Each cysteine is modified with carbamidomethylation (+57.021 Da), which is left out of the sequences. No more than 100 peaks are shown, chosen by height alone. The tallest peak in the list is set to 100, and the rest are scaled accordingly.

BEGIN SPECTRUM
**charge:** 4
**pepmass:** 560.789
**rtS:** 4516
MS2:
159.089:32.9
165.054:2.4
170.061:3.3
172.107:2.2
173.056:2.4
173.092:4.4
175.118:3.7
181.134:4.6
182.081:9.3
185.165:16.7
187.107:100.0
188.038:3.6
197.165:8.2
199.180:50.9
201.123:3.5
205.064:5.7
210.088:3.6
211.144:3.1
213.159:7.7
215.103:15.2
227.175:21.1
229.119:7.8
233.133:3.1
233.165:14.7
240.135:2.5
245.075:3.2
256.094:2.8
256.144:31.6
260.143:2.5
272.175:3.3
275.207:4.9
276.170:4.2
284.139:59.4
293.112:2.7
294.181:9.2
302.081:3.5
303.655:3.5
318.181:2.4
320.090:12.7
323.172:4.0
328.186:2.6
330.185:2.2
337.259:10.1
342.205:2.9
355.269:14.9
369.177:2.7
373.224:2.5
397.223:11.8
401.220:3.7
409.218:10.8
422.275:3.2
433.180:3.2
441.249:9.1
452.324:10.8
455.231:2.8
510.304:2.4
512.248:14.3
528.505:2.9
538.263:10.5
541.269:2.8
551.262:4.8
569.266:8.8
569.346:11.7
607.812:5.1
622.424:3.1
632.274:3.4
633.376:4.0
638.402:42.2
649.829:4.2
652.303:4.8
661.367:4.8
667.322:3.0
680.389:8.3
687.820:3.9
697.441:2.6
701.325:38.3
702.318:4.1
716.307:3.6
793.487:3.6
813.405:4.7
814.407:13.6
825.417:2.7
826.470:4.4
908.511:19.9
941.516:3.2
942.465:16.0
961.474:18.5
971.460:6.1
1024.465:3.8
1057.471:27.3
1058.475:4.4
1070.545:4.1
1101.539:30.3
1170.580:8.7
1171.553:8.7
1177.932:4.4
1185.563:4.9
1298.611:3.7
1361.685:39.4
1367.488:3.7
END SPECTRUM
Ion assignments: 294.181 [y2 +FK] | 441.249 [y3 +F] | 569.346 [y4 +K] | 813.405 [y6 +DE] | 942.465 [y7 +E] | 1057.471 [y8 +D] | 1170.580 [y9 +L] | 687.820 [y11(2+) +GM[Oxidation]] | 355.269 [b3 +KLL] | 452.324 [b4 +P] | 638.402 [b5 +W] | 276.170 [y2-H2O] | 680.389 [y5-H2O] | 337.259 [b3-H2O] | 1058.475 [y8 M+1]
Rank 1: KLLPWLDGM[Oxidation]LDEDEKFFK - 99%
Modified residues: oxidation on M9
Formula: C105H158N22O30S
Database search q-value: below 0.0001
Protein match: Fructose-bisphosphate aldolase (SMACR_08213, A0A8S8ZDL3)
Organism: Sordaria macrospora
Observed mass: 2239.127 Da

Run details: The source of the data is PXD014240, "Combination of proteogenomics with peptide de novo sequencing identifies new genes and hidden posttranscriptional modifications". The material is from Sordaria macrospora. Sample conditions: strain: R19027 (wild type); genotype: wild type; genome: PRJNA391581; material: mycelium; time: 7 days; medium: BMM liquid medium; method: trypsin digestion, pH 8. The peptides come from proteins digested with trypsin.